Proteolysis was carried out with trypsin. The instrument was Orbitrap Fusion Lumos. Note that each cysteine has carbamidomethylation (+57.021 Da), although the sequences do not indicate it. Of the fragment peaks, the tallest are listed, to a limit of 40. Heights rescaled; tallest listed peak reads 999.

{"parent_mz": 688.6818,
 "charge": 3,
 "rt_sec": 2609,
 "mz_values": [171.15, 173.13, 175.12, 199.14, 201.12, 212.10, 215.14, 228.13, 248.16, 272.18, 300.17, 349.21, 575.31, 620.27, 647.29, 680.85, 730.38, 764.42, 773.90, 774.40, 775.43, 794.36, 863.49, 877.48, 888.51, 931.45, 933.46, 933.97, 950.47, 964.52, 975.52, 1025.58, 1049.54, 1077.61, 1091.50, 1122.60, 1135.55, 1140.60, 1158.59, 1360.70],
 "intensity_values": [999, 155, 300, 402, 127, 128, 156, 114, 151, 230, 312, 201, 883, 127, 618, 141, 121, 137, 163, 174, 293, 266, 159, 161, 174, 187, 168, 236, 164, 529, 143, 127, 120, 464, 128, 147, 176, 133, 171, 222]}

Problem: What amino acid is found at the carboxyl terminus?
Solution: K, lysine.

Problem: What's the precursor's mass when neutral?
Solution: The neutral mass is 2063.024 Da, from (m/z − 1.00728) × 3.

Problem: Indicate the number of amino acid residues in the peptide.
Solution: The peptide is 19 residues long.

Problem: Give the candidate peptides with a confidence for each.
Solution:
  VVSTMSVGYDHISLPETTK: confident

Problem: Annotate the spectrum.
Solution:
171.15: a2
199.14: b2
248.16: y2
349.21: y3
575.31: y5
680.85: y12^2
730.38: y13^2
773.90: y14^2
774.40: y14^2 13C
775.43: y7
888.51: y8
933.46: y17^2
933.97: y17^2 13C
950.47: b18-H2O^2
1025.58: y9
1122.60: y10-H2O
1140.60: y10
1360.70: y12

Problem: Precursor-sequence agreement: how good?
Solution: The mass error is -0.5 ppm, as the calculated m/z is 688.6821.

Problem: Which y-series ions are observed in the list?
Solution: y2, y3, y5, y7, y8, y9, y10, y12, y13, y14 and y17.

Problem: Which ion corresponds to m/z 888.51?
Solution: The ion observed at m/z 888.51 is y8. It represents the last 8 residues (ISLPETTK), charge 1+.

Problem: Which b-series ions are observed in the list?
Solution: b2.